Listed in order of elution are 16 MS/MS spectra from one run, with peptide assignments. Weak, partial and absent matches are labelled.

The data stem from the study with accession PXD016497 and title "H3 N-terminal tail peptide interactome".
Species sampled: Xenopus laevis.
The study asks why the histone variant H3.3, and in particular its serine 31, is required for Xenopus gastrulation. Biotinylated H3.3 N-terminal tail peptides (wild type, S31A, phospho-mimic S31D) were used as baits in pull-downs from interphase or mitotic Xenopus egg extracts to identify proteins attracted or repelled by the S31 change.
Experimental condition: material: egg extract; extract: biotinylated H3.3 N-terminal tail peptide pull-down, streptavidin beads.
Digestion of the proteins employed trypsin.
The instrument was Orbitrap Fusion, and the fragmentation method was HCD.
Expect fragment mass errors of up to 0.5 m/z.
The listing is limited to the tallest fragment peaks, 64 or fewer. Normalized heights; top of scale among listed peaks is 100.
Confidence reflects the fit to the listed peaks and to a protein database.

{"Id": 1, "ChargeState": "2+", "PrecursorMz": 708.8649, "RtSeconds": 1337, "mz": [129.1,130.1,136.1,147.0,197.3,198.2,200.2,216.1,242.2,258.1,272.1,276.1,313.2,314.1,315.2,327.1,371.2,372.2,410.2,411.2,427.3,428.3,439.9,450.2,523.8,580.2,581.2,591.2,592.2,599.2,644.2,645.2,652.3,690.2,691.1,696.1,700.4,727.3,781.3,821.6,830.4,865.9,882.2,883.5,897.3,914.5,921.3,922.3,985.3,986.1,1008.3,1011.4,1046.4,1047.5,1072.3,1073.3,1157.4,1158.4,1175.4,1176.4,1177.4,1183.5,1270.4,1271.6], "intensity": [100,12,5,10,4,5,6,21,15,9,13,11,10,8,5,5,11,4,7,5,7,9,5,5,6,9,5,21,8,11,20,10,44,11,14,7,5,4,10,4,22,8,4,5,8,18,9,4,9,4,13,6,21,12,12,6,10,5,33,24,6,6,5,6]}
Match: KLCCSKCMFILK
Probability correct: 85%
Not ruled out: anything else (15%)
Molecular formula: C62H109N15O14S4 | Error: -0.6 ppm | Intensity explained: 31% | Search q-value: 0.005 | Residues the ladder does not order: K1-L2, C4-M8, F9-I10
Annotation:
147.0 → y1
1072.3 → y9
1175.4 → y10
242.2 → b2
897.3 → b8
1157.4 → b10
129.1 → y1-H2O
1271.6 → y11-NH3
327.1 → b3-H2O
1073.3 → y9+i
1176.4 → y10+i

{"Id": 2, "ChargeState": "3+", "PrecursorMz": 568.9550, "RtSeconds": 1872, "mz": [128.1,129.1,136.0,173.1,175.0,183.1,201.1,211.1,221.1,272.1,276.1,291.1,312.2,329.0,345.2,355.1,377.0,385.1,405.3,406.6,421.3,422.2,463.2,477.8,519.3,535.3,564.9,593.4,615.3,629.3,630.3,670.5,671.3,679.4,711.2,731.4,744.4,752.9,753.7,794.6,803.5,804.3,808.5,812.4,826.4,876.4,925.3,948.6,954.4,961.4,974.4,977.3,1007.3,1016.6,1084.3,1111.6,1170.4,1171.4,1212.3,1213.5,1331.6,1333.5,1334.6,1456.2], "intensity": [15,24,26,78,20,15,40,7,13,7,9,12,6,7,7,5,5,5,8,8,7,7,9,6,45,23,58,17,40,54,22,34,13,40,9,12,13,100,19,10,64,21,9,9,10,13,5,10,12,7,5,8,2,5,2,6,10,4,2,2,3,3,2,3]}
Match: VTFQTPMRDPQTQR
Probability correct: 98%
Molecular formula: C72H117N23O23S | Error: +1.1 ppm | Intensity explained: 57% | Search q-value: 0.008 | From protein: Tacc3 protein (tacc3.L, A0JMR5) | Protein's organism: Xenopus laevis | Residues the ladder does not order: P6-R8, P10-Q13
Annotation:
175.0 → y1
629.3 → y5
744.4 → y6
564.9 → y9^2
377.0 → y9^3
615.3 → y10^2
679.4 → y11^2
752.9 → y12^2
803.5 → y13^2
201.1 → b2
961.4 → b8
1111.6 → y9-NH3
670.5 → y11-H2O^2
794.6 → y13-H2O^2
183.1 → b2-H2O
173.1 → a2
630.3 → y5+i

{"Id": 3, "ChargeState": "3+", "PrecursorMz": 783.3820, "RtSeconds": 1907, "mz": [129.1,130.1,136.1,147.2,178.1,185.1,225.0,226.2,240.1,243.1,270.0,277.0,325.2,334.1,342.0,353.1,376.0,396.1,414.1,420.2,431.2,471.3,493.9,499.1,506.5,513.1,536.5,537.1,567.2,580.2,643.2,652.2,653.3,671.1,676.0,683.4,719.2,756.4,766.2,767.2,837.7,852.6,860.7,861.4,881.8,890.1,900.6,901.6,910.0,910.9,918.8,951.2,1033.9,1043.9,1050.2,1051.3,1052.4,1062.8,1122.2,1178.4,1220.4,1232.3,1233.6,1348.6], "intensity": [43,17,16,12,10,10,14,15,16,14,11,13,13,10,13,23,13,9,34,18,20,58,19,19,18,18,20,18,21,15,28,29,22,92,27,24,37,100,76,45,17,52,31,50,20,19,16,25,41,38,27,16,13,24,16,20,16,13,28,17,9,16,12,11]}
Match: unknown

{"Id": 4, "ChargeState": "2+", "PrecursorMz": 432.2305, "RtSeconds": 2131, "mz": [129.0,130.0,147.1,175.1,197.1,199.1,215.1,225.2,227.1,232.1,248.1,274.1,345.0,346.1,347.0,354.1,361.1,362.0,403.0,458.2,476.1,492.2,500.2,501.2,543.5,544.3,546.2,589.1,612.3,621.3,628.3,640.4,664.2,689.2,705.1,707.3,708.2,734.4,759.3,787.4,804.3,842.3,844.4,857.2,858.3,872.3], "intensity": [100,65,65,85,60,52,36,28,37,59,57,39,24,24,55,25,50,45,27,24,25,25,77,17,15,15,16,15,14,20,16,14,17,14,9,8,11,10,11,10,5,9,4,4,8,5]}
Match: ELEMLTK
Probability correct: 98%
Molecular formula: C37H66N8O13S | Error: -0.6 ppm | Intensity explained: 31% | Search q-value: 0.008 | From protein: Microtubule-associated protein 1S (LOC108713401, A0A1L8HXF7) | Protein's organism: Xenopus laevis | Residues the ladder does not order: none
Annotation:
147.1 → y1
248.1 → y2
361.1 → y3
492.2 → y4
621.3 → y5
734.4 → y6
129.0 → y1-H2O
225.2 → b2-H2O
354.1 → b3-H2O
215.1 → a2

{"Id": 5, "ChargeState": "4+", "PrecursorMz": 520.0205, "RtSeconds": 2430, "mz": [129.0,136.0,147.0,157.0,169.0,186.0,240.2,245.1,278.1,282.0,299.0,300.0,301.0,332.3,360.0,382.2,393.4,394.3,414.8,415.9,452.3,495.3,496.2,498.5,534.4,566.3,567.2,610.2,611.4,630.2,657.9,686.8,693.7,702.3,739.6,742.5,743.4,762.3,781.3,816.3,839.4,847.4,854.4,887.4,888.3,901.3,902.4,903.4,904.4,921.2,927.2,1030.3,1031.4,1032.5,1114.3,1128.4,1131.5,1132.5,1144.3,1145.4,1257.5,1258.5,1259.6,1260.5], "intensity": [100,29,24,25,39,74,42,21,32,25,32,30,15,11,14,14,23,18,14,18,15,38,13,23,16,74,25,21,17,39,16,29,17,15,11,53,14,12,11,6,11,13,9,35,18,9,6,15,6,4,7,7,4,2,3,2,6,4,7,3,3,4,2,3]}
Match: SPAKPLPELNEDYKNSFK
Probability correct: 98%
Molecular formula: C94H145N23O30 | Error: +0.1 ppm | Intensity explained: 34% | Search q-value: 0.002 | Residues the ladder does not order: S1-K4, P5-L6, D12-K14, N15-F17
Annotation:
147.0 → y1
495.3 → y4
901.3 → y7
1030.3 → y8
1144.3 → y9
1257.5 → y10
693.7 → y11^2
742.5 → y12^2
847.4 → y14^2
129.0 → y1-H2O
157.0 → a2
566.3 → b15^3 or a6
136.0 → imm. Y
496.2 → y4+i
902.4 → y7+i
1031.4 → y8+i
1145.4 → y9+i

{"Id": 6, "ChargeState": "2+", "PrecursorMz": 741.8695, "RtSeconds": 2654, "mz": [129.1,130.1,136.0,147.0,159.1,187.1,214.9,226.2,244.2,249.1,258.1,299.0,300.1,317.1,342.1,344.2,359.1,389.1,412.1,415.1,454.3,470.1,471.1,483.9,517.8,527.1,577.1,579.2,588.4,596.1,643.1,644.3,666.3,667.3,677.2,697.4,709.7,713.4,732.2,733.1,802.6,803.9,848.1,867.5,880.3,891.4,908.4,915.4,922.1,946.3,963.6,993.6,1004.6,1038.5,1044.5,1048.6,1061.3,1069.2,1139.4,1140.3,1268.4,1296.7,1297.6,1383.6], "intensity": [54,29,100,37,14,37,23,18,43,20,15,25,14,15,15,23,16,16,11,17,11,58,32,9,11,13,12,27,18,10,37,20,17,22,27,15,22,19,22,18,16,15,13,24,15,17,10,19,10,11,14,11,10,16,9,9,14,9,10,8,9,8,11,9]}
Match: VSGDSEELPVPPEK
Probability correct: 98%
Molecular formula: C64H103N15O25 | Error: -0.3 ppm | Intensity explained: 28% | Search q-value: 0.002 | From protein: LOC443656 protein (LOC443656, Q6GNJ0) | Protein's organism: Xenopus laevis | Residues the ladder does not order: S5-E6, E7-L8, P9-V10, P11-E13
Annotation:
147.0 → y1
470.1 → y4
666.3 → y6
908.4 → y8
1296.7 → y12
1383.6 → y13
187.1 → b2
244.2 → b3
359.1 → b4
129.1 → y1-H2O
258.1 → y2-H2O
891.4 → y8-NH3
226.2 → b3-H2O
159.1 → a2

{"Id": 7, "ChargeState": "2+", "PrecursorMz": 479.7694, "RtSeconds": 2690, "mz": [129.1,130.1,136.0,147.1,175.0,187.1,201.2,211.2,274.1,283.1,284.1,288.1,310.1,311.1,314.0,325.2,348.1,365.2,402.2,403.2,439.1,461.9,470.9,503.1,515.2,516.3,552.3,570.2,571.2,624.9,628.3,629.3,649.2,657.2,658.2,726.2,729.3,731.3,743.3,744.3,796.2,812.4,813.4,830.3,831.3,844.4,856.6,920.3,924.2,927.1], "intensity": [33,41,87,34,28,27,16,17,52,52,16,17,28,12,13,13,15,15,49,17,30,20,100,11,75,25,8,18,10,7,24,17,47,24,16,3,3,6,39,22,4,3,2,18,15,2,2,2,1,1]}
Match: QSDLLNLR
Probability correct: 99%
Molecular formula: C40H71N13O14 | Error: -0.1 ppm | Intensity explained: 38% | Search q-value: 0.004 | From protein: transketolase (tktl2.L, Q9I8J7) | Protein's organism: Xenopus laevis | Residues the ladder does not order: none
Annotation:
175.0 → y1
288.1 → y2
402.2 → y3
515.2 → y4
628.3 → y5
743.3 → y6
830.3 → y7
726.2 → y6-NH3
812.4 → y7-H2O
314.0 → b3-NH3
470.9 → p-H2O^2
403.2 → y3+i
516.3 → y4+i
744.3 → y6+i

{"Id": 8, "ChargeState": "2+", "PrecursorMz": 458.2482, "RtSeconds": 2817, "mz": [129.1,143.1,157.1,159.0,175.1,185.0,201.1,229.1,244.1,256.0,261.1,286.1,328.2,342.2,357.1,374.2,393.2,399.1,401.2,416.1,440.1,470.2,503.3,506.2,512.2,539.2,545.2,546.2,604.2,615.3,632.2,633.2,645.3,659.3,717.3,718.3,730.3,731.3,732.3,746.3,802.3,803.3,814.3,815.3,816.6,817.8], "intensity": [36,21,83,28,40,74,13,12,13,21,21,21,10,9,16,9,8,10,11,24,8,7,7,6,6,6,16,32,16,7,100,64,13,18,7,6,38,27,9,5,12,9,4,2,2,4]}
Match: (ac)-AAVSELQR
Probability correct: 95%
Molecular formula: C38H66N12O14 | Error: -0.3 ppm | Intensity explained: 49% | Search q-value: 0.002 | From protein: Dihydropteridine reductase (qdpr.L, Q52KN0) | Protein's organism: Xenopus laevis | Residues the ladder does not order: L6-Q7
Annotation:
175.1 → y1
416.1 → y3
545.2 → y4
632.2 → y5
731.3 → y6
802.3 → y7
185.0 → b2
286.1 → y2-NH3
399.1 → y3-NH3
615.3 → y5-NH3
256.0 → a3
157.1 → a2 or y1-H2O
732.3 → y6+i

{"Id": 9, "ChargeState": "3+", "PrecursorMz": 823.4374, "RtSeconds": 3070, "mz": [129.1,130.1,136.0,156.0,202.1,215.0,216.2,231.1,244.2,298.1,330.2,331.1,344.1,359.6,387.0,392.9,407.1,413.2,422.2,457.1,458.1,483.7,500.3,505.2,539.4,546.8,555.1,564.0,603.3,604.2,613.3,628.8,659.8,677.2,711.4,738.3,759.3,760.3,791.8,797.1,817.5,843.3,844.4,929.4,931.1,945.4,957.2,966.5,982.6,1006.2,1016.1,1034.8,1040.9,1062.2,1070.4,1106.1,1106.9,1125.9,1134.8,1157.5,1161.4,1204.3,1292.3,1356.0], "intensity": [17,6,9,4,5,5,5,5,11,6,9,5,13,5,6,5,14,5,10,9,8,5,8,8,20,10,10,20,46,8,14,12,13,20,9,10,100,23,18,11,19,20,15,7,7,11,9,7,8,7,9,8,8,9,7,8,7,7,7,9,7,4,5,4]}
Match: no confident match

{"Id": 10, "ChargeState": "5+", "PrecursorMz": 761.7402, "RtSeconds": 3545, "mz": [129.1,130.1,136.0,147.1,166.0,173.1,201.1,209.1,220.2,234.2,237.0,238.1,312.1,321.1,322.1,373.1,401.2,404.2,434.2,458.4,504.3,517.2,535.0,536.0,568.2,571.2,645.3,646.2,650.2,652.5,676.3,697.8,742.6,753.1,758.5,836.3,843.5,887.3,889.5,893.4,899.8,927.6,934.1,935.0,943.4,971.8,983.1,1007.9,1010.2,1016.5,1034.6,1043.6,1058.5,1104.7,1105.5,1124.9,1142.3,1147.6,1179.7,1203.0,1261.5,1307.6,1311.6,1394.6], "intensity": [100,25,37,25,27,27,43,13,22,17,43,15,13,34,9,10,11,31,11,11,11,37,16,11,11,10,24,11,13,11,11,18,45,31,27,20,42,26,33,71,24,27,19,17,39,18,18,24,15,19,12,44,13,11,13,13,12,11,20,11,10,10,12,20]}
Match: no reliable match

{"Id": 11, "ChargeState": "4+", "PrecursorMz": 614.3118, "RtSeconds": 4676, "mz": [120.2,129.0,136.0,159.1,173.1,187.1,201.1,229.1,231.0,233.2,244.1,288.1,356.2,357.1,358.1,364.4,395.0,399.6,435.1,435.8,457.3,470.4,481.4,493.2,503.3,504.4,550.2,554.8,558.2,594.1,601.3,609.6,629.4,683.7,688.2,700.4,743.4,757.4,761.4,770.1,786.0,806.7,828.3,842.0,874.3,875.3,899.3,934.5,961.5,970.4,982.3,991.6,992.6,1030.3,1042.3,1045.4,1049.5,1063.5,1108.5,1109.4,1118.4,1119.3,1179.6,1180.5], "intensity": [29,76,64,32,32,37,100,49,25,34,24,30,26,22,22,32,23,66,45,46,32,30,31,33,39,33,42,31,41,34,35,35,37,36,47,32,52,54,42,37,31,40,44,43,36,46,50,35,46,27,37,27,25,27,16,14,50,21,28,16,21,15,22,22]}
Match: VEEDDALSRFIAFSGEGQSLRK
Probability correct: 99%
Molecular formula: C106H168N30O37 | Error: -0.2 ppm | Intensity explained: 32% | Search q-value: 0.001 | From protein: Ubiquitin recognition factor in ER-associated degradation protein 1 (ufd1.S, Q6P704) | Protein's organism: Xenopus laevis | Residues the ladder does not order: D5-L7, S8-I11, G15-E16, G17-Q18, S19-R21
Annotation:
503.3 → y4
688.2 → y6
874.3 → y8
961.5 → y9
481.4 → y9^2
1108.5 → y10
1179.6 → y11
842.0 → y15^2
991.6 → y18^2
1049.5 → y19^2
786.0 → y21^3
229.1 → b2
358.1 → b3
770.1 → b21^3
129.0 → y1-H2O
201.1 → a2
120.2 → imm. F
1109.4 → y10+i

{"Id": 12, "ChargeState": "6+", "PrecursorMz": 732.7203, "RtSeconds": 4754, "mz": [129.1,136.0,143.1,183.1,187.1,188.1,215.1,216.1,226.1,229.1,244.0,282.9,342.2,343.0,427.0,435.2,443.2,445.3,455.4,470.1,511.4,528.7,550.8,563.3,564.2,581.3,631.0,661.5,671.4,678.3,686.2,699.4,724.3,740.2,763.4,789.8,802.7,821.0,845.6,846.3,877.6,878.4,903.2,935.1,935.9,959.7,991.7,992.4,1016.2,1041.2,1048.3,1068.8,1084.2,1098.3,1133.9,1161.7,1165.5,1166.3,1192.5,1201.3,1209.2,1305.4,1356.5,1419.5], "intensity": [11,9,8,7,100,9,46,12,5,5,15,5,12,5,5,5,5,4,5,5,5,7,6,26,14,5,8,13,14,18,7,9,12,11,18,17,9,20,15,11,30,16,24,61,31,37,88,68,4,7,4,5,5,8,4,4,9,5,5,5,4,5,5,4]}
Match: unassigned

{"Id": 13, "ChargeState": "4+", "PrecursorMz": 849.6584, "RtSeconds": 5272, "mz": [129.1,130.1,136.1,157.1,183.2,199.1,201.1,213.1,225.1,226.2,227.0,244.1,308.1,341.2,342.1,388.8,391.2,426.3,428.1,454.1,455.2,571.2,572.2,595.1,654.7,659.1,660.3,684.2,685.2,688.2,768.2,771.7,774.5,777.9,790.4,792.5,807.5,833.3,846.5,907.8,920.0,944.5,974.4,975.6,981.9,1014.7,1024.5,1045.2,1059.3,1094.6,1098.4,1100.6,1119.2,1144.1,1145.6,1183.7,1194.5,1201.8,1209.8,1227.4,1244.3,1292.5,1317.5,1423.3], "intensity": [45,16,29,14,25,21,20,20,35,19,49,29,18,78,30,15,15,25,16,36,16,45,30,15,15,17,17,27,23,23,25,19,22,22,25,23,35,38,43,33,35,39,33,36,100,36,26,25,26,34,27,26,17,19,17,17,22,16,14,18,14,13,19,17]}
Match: no confident match

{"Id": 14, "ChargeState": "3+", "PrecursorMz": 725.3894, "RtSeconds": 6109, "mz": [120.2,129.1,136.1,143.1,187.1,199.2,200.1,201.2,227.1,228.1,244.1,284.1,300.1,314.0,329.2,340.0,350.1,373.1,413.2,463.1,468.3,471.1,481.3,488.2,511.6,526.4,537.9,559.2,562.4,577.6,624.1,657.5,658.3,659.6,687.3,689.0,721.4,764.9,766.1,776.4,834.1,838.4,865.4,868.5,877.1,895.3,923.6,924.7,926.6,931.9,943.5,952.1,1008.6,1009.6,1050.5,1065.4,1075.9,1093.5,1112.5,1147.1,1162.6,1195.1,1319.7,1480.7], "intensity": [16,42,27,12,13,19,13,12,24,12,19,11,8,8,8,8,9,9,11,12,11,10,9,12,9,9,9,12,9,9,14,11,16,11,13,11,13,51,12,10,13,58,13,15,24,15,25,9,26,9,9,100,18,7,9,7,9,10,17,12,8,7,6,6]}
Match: GTLGGLFSQILQGEDVVRER
Probability correct: 99%
Molecular formula: C94H156N28O31 | Error: -1.3 ppm | Intensity explained: 39% | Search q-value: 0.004 | From protein: Apoptosis inhibitor 5-B (api5-b, Q7ZY79) | Protein's organism: Xenopus laevis | Residues the ladder does not order: G1-T2, L11-D15, V17-R20
Annotation:
559.2 → y4
658.3 → y5
657.5 → y11^2
721.4 → y12^2
764.9 → y13^2
838.4 → y14^2
895.3 → y15^2
923.6 → y16^2
952.1 → y17^2
1008.6 → y18^2
329.2 → b4
488.2 → b10^2
244.1 → a3
481.3 → b6-H2O or y12^3
120.2 → imm. F

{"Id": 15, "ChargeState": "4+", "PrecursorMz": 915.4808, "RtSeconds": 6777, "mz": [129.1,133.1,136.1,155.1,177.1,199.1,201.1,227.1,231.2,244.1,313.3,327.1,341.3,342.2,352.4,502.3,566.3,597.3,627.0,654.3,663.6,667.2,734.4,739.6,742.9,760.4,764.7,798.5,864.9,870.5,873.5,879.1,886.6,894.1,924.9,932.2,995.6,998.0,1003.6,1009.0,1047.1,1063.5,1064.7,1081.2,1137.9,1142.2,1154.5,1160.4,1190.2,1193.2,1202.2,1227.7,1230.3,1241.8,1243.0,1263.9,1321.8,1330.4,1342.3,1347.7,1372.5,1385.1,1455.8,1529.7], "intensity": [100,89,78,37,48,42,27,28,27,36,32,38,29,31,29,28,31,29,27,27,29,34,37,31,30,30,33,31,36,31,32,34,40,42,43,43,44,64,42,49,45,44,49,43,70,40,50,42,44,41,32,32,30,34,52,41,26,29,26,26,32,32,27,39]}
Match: unidentified

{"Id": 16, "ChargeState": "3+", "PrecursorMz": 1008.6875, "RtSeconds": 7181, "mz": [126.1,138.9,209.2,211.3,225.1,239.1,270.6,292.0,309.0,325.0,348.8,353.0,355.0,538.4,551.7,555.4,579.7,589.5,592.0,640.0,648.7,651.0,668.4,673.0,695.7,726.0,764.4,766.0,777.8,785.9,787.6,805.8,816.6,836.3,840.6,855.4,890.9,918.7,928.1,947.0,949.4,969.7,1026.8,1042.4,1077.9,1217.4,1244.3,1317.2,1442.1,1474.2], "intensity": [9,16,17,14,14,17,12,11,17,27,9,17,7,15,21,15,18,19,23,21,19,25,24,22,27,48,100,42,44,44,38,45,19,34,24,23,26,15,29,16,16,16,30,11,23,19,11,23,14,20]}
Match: no reliable match